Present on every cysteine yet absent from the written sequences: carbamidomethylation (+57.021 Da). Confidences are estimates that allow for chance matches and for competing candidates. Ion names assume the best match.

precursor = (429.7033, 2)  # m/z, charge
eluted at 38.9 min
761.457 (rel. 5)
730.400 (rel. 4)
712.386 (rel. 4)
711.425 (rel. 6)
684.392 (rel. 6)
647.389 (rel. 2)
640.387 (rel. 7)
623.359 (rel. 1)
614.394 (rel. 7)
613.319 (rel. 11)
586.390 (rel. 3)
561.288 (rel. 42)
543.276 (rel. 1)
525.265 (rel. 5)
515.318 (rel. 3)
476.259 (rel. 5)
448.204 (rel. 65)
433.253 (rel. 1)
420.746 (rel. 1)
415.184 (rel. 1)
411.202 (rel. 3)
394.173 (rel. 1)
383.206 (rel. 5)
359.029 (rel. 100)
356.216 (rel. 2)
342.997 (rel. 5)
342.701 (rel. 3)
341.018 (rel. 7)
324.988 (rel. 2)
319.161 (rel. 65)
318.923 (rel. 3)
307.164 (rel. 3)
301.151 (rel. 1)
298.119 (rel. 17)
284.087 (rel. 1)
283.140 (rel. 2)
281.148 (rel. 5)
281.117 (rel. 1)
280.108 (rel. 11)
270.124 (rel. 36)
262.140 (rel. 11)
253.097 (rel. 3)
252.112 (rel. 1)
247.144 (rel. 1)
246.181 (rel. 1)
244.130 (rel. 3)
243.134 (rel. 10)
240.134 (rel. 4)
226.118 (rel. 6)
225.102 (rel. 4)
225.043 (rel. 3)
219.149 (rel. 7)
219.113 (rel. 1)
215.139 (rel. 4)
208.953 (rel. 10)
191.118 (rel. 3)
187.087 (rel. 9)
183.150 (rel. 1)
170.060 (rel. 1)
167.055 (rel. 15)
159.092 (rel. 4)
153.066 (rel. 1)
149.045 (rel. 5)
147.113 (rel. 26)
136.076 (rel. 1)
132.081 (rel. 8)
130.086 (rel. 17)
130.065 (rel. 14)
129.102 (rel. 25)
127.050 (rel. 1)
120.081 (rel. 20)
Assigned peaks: [(129.102, "y1-H2O"), (130.086, "y1-NH3"), (147.113, "y1"), (159.092, "W immonium"), (215.139, "internal IE-CO"), (243.134, "internal IE"), (244.130, "y2-H2O"), (262.140, "y2"), (270.124, "a2"), (280.108, "b2-H2O"), (281.148, "y5^2"), (298.119, "b2"), (301.151, "y3-H2O"), (319.161, "y3"), (383.206, "a3"), (394.173, "b3-NH3"), (411.202, "b3"), (415.184, "internal IEGD"), (448.204, "y4"), (543.276, "y5-H2O"), (561.288, "y5")]
Shortlist:
* [-17.0265]-QWIEGDK (very high)
Chemical formula: C39H55N9O13
Precursor error: +0.1 ppm
Cleavages seen: 5 of 6
Protein's organism: Homo sapiens
Order not fixed by the main ion series: Q1-W2

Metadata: Source organism: Homo sapiens. Digestion of the proteins employed trypsin. Fragmentation | HCD.